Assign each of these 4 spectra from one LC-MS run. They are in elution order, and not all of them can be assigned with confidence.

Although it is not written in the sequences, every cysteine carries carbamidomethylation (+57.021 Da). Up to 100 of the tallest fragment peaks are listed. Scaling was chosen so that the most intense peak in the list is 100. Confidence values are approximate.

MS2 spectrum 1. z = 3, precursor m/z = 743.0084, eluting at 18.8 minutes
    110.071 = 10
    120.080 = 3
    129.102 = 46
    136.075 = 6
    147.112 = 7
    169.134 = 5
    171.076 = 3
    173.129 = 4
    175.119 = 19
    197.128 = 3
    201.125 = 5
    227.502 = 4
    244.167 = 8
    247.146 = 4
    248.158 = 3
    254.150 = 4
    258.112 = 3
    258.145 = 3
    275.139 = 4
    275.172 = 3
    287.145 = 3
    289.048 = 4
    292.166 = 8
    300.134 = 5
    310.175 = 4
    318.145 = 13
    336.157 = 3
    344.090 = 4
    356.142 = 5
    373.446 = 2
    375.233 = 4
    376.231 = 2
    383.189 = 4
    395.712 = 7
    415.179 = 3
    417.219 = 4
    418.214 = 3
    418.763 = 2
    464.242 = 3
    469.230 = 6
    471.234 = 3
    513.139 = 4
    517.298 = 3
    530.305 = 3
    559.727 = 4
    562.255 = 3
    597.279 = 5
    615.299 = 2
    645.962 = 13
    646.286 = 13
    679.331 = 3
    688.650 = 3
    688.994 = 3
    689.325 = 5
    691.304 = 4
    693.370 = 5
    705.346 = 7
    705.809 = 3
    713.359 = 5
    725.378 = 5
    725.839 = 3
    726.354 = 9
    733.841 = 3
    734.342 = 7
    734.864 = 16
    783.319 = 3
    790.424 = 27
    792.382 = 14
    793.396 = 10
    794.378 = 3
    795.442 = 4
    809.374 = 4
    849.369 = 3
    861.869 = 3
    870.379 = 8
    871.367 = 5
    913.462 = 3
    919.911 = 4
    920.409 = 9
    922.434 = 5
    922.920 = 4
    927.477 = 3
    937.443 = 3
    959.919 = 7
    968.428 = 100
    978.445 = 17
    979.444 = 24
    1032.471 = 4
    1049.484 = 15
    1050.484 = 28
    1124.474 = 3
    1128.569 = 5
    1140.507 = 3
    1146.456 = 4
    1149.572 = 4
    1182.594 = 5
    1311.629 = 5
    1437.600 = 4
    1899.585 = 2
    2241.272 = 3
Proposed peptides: {"YKPVCNQVECHPYLNQR with a sodium ion in place of a proton (+21.982 Da); the site is not settled": 0.90}
Assigned peaks: 968.428 (y15++); 790.424 (y6); 175.119 (y1); 110.071 (immonium H); 920.409 (y14++ iso1); 870.379 (y13++); 292.166 (b2); 395.712 (y6++); 959.919 (y15-NH3++); 136.075 (immonium Y); 693.370 (y5); 919.911 (y14++); 417.219 (y3); 1032.471 (y16++); 275.139 (b2-NH3); 1437.600 (b11); 1140.507 (b9); 562.255 (b9-NH3++); 464.242 (y7++); 927.477 (y7); 861.869 (y13-NH3++); 530.305 (y4); 849.369 (b13++); 688.650 (y16+++)

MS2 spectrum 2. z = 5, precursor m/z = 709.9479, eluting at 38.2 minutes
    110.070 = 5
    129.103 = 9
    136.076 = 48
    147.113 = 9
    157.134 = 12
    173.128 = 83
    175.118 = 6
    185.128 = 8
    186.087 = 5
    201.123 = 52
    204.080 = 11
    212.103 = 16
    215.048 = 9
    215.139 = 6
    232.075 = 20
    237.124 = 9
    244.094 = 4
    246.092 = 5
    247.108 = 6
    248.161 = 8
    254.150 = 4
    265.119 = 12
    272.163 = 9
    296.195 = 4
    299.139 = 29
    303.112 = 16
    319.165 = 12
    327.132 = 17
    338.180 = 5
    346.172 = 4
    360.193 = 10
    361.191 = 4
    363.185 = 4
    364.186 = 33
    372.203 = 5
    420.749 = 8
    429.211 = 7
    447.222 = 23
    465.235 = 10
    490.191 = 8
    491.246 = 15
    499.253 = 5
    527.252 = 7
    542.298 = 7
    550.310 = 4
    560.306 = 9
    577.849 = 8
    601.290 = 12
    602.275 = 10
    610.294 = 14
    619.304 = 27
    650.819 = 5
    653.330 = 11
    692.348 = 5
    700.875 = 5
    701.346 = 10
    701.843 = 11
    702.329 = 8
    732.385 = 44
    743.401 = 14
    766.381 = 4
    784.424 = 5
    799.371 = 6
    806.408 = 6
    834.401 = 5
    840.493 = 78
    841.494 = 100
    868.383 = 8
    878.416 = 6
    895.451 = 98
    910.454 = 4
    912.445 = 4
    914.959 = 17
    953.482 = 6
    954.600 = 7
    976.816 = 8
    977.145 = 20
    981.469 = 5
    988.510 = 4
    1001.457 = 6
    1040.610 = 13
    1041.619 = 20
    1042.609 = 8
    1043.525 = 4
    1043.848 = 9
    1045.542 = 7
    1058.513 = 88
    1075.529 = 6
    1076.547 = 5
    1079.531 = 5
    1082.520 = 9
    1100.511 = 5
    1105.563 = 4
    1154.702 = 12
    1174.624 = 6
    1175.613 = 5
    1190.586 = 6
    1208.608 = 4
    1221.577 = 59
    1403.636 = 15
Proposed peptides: {"ACALSIAESCRPGDKVPSIKPNAGEESVMNLDK isolated at M+2": 0.90}
Elemental formula: C147H247N43O52S3
Monoisotopic mass: 3542.7167 Da
Assigned peaks: 977.145 (y27+++ iso1); 232.075 (b2); 914.959 (y17++); 303.112 (b3); 1403.636 (y13); 204.080 (a2); 360.193 (y6++); 147.113 (y1); 129.103 (y1-H2O); 976.816 (y27+++); 702.329 (y13++); 806.408 (y7); 766.381 (y14++); 1043.525 (y29+++); 1105.563 (y21-H2O++)

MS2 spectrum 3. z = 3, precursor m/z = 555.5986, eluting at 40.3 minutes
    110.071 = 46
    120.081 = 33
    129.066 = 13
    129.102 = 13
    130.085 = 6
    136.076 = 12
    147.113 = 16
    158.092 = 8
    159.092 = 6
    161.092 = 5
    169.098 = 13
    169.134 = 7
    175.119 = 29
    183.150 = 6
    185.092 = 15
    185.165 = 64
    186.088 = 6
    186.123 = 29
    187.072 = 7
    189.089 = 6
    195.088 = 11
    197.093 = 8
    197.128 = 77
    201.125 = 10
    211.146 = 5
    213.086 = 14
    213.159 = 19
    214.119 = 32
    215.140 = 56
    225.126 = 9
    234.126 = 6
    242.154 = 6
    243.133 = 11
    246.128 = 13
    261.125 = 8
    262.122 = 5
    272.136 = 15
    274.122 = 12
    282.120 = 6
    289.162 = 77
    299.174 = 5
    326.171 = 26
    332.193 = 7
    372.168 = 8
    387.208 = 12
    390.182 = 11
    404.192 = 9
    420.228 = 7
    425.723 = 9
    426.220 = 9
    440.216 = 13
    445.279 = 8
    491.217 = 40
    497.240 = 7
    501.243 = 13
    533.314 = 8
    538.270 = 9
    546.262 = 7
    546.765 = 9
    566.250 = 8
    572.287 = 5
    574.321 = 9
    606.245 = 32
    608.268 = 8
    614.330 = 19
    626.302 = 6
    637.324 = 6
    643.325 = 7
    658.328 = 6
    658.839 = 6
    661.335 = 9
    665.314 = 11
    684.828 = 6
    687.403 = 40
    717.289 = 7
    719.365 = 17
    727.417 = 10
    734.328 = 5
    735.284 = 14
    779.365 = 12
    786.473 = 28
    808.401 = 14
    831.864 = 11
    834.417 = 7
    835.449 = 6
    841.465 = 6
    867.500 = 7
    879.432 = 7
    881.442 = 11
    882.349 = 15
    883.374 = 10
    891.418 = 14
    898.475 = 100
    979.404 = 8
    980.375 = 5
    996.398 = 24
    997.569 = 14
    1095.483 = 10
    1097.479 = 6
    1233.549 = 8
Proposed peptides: {"CLLANAEGDGELCIK isolated at M+2": 0.90}
Elemental formula: C68H115N19O25S2
Monoisotopic mass: 1661.7753 Da
Assigned peaks: 719.365 (y6); 147.113 (y1); 891.418 (y8); 129.102 (y1-H2O); 246.128 (a2); 274.122 (b2); 387.208 (b3); 546.765 (y10++ iso1); 533.314 (y4); 643.325 (b6); 546.262 (y10++); 420.228 (y3); 834.417 (y7); 130.085 (y1-NH3); 626.302 (b6-NH3); 572.287 (b5)

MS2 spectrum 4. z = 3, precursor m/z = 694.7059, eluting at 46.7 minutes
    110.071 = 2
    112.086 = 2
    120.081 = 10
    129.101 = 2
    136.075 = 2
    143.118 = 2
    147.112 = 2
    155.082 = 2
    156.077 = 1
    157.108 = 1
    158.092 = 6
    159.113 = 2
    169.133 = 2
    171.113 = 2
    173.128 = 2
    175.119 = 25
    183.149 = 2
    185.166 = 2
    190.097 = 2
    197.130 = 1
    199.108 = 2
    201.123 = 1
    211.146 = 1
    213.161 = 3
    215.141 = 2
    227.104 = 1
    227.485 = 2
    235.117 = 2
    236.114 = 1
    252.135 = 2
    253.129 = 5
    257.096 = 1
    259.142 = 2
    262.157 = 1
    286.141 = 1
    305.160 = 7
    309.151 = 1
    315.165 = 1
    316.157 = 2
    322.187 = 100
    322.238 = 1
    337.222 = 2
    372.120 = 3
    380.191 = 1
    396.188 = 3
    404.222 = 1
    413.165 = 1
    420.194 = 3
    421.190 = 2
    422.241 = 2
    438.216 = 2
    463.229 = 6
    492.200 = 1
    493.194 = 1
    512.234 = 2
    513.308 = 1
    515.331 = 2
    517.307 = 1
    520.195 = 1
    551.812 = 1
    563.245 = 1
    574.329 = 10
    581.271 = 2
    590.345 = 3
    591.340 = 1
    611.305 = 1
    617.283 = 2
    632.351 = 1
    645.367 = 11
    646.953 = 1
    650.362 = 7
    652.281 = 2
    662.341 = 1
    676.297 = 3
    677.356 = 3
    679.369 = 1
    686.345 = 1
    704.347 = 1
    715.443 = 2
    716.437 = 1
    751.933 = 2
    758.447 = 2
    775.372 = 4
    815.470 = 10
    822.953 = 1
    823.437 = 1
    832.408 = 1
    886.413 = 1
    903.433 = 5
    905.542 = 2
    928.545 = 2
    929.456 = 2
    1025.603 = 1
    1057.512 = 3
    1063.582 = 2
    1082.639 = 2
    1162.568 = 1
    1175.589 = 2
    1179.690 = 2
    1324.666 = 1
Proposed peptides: {"GAP(ox)GPQGPPGAPGPLGIAGLTGAR": 0.60, "another sequence or form": 0.40}
Assigned peaks: 175.119 (y1); 645.367 (y7); 574.329 (y6); 815.470 (y9); 158.092 (y1-NH3); 903.433 (b11); 775.372 (b9); 590.345 (y13++); 1057.512 (b13); 396.188 (b5); 581.271 (b7); 928.545 (y10); 1179.690 (y13); 1082.639 (y12); 758.447 (y8); 112.086 (immonium R-NH3); 422.241 (int(PGPLG)); 252.135 (int(GPP)); 513.308 (y11++); 157.108 (y1-H2O); 404.222 (y4); 832.408 (b10); 1324.666 (b16); 1025.603 (y11); 517.307 (y5); 886.413 (b11-NH3); 380.191 (int(PQGP))

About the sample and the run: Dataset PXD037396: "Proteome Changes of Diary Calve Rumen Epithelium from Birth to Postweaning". Sample organism: Bos taurus. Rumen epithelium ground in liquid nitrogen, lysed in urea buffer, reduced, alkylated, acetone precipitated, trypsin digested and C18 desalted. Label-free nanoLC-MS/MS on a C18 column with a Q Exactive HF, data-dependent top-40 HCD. Proteins were cut into peptides with trypsin. Fragmentation: HCD; instrument: Q Exactive HF.